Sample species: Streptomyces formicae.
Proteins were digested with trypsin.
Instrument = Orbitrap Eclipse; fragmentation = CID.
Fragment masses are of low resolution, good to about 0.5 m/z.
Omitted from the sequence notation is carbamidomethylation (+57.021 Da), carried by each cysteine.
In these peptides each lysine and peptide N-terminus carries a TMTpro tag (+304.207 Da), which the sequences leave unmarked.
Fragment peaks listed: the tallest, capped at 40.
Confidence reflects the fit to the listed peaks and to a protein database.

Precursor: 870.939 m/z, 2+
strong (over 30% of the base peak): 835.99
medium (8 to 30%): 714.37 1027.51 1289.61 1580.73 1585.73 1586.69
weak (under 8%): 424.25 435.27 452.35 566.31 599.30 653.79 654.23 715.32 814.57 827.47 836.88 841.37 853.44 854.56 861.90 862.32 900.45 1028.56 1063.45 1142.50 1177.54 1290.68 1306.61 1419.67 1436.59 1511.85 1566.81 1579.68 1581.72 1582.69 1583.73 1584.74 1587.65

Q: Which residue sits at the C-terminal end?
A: R, that is, arginine.

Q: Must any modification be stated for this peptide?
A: No modifications to list.

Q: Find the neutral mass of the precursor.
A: Evaluating 2 × (m/z − 1.00728) gives 1739.863 Da.

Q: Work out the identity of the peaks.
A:
y3: 435.27
y7: 1027.51
y8: 1142.50
y9: 1289.61
b1: 452.35
b2: 599.30
b3: 714.37
b4: 900.45
b5: 1063.45
b6: 1177.54
b7: 1306.61
b8: 1419.67
b9: 1566.81
a1: 424.25
b3 M+1: 715.32
y7 M+1: 1028.56
y9 M+1: 1290.68

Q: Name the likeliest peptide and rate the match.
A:
  FFDWYNELFR | 99%

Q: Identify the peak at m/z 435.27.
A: The peak at m/z 435.27 is assigned to y3, which represents the last 3 residues (LFR), charge 1+.